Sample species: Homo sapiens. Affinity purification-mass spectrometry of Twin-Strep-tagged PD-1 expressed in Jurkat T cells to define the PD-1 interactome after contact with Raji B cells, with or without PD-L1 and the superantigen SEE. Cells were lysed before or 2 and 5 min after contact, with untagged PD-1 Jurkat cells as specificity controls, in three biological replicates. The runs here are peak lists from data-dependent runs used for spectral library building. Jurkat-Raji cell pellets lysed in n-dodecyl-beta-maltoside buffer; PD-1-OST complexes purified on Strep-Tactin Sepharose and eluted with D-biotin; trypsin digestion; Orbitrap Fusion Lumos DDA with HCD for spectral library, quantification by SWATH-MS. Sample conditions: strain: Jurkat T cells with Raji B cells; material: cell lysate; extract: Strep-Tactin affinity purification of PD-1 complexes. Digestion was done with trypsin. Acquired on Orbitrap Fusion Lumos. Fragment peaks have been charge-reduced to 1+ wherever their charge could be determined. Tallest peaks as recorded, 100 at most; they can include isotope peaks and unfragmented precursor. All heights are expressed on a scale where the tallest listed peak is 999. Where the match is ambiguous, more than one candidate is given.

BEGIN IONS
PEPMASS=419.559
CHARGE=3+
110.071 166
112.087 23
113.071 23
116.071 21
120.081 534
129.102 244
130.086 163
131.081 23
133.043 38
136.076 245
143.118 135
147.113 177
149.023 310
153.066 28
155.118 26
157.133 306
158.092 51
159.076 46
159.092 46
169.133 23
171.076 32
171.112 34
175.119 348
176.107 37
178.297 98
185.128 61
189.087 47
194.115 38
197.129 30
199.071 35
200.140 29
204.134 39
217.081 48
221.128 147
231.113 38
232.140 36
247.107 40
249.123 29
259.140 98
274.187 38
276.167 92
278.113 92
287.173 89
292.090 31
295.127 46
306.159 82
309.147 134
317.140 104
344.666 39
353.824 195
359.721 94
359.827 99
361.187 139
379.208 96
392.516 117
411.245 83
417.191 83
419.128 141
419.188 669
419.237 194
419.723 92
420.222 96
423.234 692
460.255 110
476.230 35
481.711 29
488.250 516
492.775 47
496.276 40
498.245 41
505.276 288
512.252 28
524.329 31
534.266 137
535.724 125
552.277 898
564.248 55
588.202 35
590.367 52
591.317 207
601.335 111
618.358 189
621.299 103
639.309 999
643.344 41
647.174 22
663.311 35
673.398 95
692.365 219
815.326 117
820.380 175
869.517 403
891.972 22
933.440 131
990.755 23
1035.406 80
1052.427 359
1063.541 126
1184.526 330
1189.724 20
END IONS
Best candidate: KVYNISEFTR
Assignment confidence: 99%
Elemental formula: C57H89N15O17
Cleavages seen: 6 of 9
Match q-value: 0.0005
From protein: Acyl-CoA (8-3)-desaturase (FADS1, O60427)
Protein positions: 41-50
Precursor neutral mass: 1255.655 Da
Annotation: 639.309 [y5] | 552.277 [y4] | 423.234 [y3] | 120.081 [imm. F] | 488.250 [b4-NH3] | 175.119 [y1] | 505.276 [b4] | 136.076 [imm. Y] | 618.358 [b5] | 221.128 [FT-CO internal] | 534.266 [y4-H2O] | 601.335 [b5-NH3] | 621.299 [y5-H2O] | 259.140 [y2-NH3] | 276.167 [y2] | 278.113 [YN internal] | 590.367 [a5] | 158.092 [y1-NH3] | 217.081 [SE internal] | 189.087 [SE-CO internal] | 231.113 [FT-H2O internal] | 199.071 [SE-H2O internal] | 249.123 [FT internal] | 112.087 [imm. R-NH3]